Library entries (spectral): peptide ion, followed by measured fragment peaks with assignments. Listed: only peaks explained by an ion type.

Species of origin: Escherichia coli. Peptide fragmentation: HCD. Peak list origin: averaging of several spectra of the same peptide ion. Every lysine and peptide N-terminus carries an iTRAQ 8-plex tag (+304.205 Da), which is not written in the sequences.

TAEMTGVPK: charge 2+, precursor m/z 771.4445
305.212 27 intact tag
406.262 18 b1
451.320 29 y1
477.298 16 b2
548.373 100 y2
606.343 32 b3
737.381 15 b4
838.433 9 b5
877.443 10 b6-18
895.454 39 b6
966.529 14 a7
994.523 37 b7
Conf.: 99%

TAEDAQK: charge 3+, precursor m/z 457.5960
101.072 31 Q immonium
102.056 45 E immonium
305.210 22 intact tag
316.114 14 int(AED)
406.259 45 b1
451.317 100 y1
459.285 16 b2-18
477.297 49 b2
562.350 48 y2-17
579.375 17 y2
606.341 32 b3
703.358 10 b4-18
721.367 95 b4
Conf.: 99%